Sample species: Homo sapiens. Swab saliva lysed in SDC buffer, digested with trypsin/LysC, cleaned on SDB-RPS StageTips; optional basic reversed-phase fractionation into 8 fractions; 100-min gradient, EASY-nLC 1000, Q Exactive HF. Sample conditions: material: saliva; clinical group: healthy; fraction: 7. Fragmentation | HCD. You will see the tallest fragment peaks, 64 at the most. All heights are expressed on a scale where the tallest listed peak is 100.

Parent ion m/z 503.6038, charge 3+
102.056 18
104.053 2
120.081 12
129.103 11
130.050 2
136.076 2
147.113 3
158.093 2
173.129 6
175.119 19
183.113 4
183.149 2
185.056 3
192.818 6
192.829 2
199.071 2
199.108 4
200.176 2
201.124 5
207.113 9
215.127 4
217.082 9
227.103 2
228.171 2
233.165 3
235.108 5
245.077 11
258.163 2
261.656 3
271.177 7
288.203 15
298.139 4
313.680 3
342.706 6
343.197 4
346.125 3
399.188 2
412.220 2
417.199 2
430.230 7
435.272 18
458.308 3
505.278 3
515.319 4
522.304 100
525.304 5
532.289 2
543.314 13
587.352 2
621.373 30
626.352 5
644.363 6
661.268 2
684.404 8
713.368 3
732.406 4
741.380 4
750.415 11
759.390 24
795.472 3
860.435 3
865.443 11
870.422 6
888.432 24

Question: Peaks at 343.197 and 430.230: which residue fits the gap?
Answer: Gap 87.033: serine (S), residue mass 87.032.

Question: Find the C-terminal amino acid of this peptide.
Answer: R, that is, arginine.

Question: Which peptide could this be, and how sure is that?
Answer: {"KVDSLTDEVSFLR": "high, 99%"}

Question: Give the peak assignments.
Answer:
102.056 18 imm. E
104.053 2 none
120.081 12 imm. F
129.103 11 none
130.050 2 none
136.076 2 none
147.113 3 none
158.093 2 y1-NH3
173.129 6 int(SL-CO)
175.119 19 y1
183.113 4 int(SL-H2O)
183.149 2 none
185.056 3 none
192.818 6 none
192.829 2 none
199.071 2 int(TD-H2O)
199.108 4 none
200.176 2 a2
201.124 5 int(SL)
207.113 9 int(SF-CO)
215.127 4 none
217.082 9 int(TD)
227.103 2 none
228.171 2 b2
233.165 3 none
235.108 5 int(SF)
245.077 11 int(DE)
258.163 2 none
261.656 3 y4^2
271.177 7 y2-NH3
288.203 15 y2
298.139 4 none
313.680 3 b6-H2O^2
342.706 6 none
343.197 4 b3
346.125 3 int(TDE)
399.188 2 none
412.220 2 b4-H2O
417.199 2 int(DSLT)
430.230 7 b4
435.272 18 y3
458.308 3 none
505.278 3 y4-NH3
515.319 4 a5
522.304 100 y4
525.304 5 b5-H2O
532.289 2 none
543.314 13 b5
587.352 2 none
621.373 30 y5
626.352 5 b6-H2O
644.363 6 b6
661.268 2 none
684.404 8 none
713.368 3 none
732.406 4 y6-H2O
741.380 4 b7-H2O
750.415 11 y6
759.390 24 b7
795.472 3 none
860.435 3 a8
865.443 11 y7
870.422 6 b8-H2O
888.432 24 b8

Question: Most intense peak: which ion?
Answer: m/z 522.304 is due to y4, that is, the last 4 residues (SFLR), charge 1+.